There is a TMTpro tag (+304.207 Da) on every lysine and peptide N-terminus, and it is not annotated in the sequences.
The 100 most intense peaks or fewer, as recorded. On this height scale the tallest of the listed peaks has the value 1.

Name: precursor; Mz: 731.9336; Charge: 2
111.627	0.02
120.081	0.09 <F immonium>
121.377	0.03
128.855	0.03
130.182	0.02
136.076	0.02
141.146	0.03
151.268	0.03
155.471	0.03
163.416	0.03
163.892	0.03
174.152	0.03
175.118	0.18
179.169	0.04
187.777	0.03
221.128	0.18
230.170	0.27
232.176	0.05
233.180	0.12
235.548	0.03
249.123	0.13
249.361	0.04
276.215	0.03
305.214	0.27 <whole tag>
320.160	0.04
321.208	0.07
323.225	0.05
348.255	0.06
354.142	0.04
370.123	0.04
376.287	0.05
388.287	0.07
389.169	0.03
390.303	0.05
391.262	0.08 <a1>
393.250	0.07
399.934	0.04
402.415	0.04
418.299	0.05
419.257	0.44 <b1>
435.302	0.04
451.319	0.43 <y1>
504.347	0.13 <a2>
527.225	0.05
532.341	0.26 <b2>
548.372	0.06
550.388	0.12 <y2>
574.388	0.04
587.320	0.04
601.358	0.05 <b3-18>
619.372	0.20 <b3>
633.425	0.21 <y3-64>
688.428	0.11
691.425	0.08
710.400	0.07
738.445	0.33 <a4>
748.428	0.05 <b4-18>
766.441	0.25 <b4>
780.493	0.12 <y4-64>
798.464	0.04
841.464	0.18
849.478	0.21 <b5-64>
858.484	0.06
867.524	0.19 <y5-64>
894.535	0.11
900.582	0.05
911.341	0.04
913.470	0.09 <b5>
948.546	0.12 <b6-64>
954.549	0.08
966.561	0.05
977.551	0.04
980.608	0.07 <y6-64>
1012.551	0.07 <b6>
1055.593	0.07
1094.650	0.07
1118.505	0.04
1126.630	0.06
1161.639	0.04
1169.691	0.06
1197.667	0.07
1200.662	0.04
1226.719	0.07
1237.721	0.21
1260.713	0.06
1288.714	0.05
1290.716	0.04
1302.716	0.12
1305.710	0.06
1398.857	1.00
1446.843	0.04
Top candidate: NISFM(+15.99)VK
Assignment confidence: secure
Could also be: none
Elemental formula: C54[13C]14H113N11[15N]4O17S
Monoisotopic mass: 1461.8511 Da
Precursor mass error: +1.1 ppm
Bond coverage: 6 of 6
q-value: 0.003
Source protein: Disintegrin and metalloproteinase domain-containing protein 10 (Adam10, O35598)
Location: 268-274
Species: Mus musculus
Neutral mass: 1461.853 Da
Stretches of unproven order: none

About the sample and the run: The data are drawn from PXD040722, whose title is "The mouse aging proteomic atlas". Sample from Mus musculus. Sample details: strain: C57BL/6J; genotype: wild type; mixed in run: ages 6, 15, 24 and 30 months. Proteins were subjected to digestion with trypsin. Mass spectrometer: Orbitrap Fusion Lumos.